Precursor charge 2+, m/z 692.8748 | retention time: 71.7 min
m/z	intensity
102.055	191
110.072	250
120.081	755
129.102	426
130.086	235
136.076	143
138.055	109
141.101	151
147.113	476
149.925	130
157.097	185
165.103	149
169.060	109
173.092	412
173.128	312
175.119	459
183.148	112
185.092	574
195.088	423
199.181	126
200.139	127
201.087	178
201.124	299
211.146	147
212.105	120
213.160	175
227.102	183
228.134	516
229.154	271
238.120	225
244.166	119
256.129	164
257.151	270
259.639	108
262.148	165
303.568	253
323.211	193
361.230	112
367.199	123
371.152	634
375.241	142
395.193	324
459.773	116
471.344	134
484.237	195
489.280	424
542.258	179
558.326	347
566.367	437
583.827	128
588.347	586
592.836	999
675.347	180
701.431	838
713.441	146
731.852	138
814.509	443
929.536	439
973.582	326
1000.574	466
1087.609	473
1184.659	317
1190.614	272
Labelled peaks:
y1 +R 175.119
y2 +S 262.148
y3 +L 375.241
y4 +N 489.280
y5 +V 588.347
y6 +L 701.431
y7 +L 814.509
y8 +D 929.536
y9 +A 1000.574
y10 +S 1087.609
y11 +P 1184.659
y11 2+ 592.836
b2 +AE 201.087
y11-H2O 2+ 583.827
a2 173.092
internal PSA-H2O 238.120
internal PSA 256.129
internal PSADL 484.237
imm E 102.055
ID: AEPSADLLVNLSR
Reliability: 0.99
Modified residues: none
Formula: C59H101N17O21
Mass error: -0.5 ppm
Cleavages seen: 11 of 12
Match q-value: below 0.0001
From protein: Single Ig and TIR domain containing (SIGIRR, A0A3Q1LRV5)
Precursor neutral mass: 1383.735 Da

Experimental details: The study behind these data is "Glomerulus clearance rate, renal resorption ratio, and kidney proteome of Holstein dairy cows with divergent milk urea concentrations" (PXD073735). The sample under study is from Bos taurus. Experimental condition: strain: German Holstein; material: kidney cortex and medulla; medium: total mixed ration, 15% crude protein. Digestion protease: trypsin. Instrument: Q Exactive HF.